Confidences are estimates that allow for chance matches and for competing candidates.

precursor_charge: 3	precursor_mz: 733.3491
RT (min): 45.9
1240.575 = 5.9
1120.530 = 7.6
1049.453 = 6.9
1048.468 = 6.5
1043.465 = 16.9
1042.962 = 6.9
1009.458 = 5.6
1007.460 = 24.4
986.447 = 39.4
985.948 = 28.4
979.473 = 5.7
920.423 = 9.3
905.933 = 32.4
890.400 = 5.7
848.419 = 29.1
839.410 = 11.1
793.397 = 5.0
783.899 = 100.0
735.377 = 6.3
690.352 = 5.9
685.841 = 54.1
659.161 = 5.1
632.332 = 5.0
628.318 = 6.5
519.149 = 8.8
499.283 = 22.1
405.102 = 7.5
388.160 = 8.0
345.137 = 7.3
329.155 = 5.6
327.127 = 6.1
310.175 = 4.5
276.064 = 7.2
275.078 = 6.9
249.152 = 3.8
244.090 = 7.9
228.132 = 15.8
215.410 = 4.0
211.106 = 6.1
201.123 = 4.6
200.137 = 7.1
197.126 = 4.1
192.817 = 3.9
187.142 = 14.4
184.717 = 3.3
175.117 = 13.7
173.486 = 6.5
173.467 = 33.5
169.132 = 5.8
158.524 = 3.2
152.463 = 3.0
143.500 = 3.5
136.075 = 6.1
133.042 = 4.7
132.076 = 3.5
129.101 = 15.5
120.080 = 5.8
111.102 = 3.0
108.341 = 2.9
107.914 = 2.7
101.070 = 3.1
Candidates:
  INC[Carbamidomethyl]DEPVPVQRPETVC[Carbamidomethyl]ER [near certain]
Chemical formula: C90H148N28O32S2
Calculated mass: 2197.0256 Da
Intensity explained: 62%
Backbone bonds with an ion: 9 of 17
Peaks accounted for: 101.070 is Q immonium, 133.042 is C(cam) immonium, 169.132 is PV-CO internal, 175.117 is y1, 197.126 is PV internal, 200.137 is a2, 201.123 is TV internal, 211.106 is b2-NH3, 228.132 is b2, 275.078 is NC[Carbamidomethyl] internal, 276.064 is C[Carbamidomethyl]D internal, 388.160 is b3, 405.102 is C[Carbamidomethyl]DE internal, 519.149 is NC[Carbamidomethyl]DE internal, 685.841 is y11²⁺, 735.377 is y12²⁺, 783.899 is y13²⁺, 839.410 is y14-H2O²⁺, 848.419 is y14²⁺, 890.400 is y7, 905.933 is y15²⁺, 985.948 is y16²⁺, 986.447 is y16²⁺ 13C, 1042.962 is y17²⁺, 1043.465 is y17²⁺ 13C

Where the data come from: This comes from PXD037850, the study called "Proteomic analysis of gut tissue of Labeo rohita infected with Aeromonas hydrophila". The sample originates from Labeo rohita. The sample: material: intestine tissue; treatment: vehicle (PBS injection); time: 48 hours post infection. Cleavage enzyme: trypsin. Run on Orbitrap Fusion, fragmented with HCD.